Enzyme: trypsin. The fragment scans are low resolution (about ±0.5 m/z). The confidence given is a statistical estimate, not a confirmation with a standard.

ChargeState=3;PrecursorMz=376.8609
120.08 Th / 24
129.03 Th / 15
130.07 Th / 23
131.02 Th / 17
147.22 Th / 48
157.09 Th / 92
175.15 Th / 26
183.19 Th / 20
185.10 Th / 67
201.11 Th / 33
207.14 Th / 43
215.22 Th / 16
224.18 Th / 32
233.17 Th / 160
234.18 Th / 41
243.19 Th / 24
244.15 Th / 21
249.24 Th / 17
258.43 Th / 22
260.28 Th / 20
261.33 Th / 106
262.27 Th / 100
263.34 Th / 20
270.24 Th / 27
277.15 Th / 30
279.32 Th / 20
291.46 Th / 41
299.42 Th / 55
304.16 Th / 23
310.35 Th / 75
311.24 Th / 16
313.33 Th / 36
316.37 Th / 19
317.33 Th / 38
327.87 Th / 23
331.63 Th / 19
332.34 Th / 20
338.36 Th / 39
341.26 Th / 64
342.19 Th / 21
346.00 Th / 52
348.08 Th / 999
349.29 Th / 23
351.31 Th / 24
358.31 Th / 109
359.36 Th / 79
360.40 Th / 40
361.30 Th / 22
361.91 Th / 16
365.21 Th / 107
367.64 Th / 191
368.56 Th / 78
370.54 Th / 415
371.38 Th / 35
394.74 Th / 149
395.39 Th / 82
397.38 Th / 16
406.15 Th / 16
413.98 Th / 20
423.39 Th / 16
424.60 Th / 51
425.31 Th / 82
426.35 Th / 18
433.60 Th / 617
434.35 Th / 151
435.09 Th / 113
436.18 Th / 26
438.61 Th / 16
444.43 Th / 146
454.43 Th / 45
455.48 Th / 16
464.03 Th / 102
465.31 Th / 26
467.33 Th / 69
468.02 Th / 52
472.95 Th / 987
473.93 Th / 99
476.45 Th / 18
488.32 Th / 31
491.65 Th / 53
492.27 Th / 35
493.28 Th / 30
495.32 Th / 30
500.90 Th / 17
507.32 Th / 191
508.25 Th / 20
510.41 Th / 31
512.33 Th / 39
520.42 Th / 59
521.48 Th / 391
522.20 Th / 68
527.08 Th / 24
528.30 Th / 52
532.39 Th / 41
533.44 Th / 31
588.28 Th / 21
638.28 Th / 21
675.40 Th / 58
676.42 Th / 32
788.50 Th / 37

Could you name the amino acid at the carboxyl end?
Lysine, written K.

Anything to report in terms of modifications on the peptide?
No, nothing to report.

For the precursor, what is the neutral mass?
Multiplying (m/z − 1.00728) by 3 gives a neutral mass of 1127.561 Da.

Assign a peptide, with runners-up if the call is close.
* SPGVIFEHDK 0.99

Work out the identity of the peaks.
147.22 (y1); 528.30 (y4); 675.40 (y5); 788.50 (y6); 394.74 (y6 2+); 444.43 (y7 2+); 472.95 (y8 2+); 521.48 (y9 2+); 348.08 (y9 3+); 185.10 (b2); 341.26 (b4); 434.35 (b8 2+); 464.03 (y8-H2O 2+); 425.31 (b8-H2O 2+); 157.09 (a2); 120.08 (immonium F); 676.42 (y5 isotope)

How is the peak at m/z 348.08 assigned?
m/z 348.08 is identified as y9 3+, representing the last 9 residues (PGVIFEHDK), charge 3+.